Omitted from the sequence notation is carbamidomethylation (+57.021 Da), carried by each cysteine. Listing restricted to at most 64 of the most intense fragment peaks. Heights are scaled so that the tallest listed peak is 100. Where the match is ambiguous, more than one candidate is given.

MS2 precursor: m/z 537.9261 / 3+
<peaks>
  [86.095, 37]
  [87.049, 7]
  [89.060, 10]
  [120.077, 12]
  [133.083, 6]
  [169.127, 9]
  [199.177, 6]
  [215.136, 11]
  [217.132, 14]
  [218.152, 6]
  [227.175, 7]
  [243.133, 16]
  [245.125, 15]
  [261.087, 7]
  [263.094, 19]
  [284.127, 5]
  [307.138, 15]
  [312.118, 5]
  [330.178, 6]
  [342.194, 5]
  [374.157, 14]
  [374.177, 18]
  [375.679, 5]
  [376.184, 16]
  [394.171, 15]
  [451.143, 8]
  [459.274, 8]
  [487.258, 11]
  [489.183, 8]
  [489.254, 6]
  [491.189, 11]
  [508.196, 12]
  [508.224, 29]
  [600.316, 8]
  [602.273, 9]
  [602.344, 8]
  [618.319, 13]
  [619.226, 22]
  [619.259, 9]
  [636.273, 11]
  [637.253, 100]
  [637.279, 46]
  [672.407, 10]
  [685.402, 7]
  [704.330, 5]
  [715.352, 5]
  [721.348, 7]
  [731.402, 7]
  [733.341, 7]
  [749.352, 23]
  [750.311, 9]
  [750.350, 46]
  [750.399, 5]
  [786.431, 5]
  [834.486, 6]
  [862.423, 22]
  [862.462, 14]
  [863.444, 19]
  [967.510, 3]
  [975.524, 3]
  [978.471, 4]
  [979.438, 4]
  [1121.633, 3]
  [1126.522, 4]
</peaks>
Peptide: LMEIFDLIENSCK (confidence 99%)
Modified residues: only the fixed ones
Explained intensity: 56%
Annotation: L/I immonium = 86.10; internal LI-CO = 199.18; internal EI-CO = 215.14; a2 = 217.13; internal LI = 227.18; internal EI = 243.13; b2 = 245.13; internal ME = 261.09; y2 = 307.14; b3 = 374.18; y6^2+ = 375.68; internal IFD = 376.18; y3 = 394.17; b4 = 487.26; y4-NH3 = 491.19; y4 = 508.22; y5-H2O = 619.26; y5 = 637.25; y6-NH3 = 733.34; b6 = 749.35; y6 = 750.35; b7 = 862.42; y7 = 863.44; b8 = 975.52; y8 = 978.47

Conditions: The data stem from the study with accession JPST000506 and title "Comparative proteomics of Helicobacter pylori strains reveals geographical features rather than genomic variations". Digestion of the proteins employed trypsin.